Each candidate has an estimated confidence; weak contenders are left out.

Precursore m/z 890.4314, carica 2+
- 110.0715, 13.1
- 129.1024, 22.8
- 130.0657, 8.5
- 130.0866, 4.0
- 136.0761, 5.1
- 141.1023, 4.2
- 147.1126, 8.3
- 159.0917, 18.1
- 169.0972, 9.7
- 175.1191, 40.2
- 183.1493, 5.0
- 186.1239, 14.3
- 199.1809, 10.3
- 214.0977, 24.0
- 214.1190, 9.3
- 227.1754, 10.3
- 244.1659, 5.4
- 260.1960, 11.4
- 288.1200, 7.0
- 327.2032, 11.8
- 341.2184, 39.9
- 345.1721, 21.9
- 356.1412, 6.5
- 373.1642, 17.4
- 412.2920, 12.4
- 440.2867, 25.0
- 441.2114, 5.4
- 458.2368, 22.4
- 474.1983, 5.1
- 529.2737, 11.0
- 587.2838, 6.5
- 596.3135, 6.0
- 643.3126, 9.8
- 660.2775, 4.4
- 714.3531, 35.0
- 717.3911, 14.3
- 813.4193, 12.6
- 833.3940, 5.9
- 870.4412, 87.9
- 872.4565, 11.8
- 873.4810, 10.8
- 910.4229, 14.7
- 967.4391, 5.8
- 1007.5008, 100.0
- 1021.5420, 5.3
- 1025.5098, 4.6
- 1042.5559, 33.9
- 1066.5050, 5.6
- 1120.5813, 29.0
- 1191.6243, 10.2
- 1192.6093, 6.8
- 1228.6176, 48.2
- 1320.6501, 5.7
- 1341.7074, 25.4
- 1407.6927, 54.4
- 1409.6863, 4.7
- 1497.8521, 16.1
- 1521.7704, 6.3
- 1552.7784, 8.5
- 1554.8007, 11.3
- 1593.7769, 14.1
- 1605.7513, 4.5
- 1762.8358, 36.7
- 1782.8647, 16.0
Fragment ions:
175.1191: y1
458.2368: y4
529.2737: y5
643.3126: y6
714.3531: y7
813.4193: y8
870.4412: y9
1007.5008: y10
1120.5813: y11
1191.6243: y12
596.3135: y12(2+)
1320.6501: y13
1407.6927: y14
1593.7769: y15
373.1642: b2
660.2775: b5
910.4229: b7
967.4391: b8
1066.5050: b9
1605.7513: b15
441.2114: y4-17
345.1721: a2
141.1023: internal AP-28
169.0972: internal AP
288.1200: internal SEA
474.1983: internal WSEA
110.0715: imm H
159.0917: imm W
Top candidate: WWSEALHGVANAPADR
Chance of being right: 0.99
Modified residues: none
Molecular formula: C80H114N24O23
Precursor error: -0.3 ppm
Explained intensity: 53%
Bond coverage: 13 of 15
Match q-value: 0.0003
Protein's organism: Brachypodium distachyon
Measured neutral mass: 1778.848 Da

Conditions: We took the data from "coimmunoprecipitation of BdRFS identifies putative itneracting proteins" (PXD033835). Species of origin: Brachypodium distachyon. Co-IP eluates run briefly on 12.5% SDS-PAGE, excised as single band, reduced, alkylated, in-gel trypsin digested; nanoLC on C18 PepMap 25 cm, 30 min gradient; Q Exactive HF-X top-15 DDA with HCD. Conditions of this sample: material: leaf; health: healthy; extract: co-immunoprecipitation eluate, in-gel trypsin digest. Proteins were cut into peptides with trypsin. Fragments with a clear isotope pattern were recalculated as singly charged ions.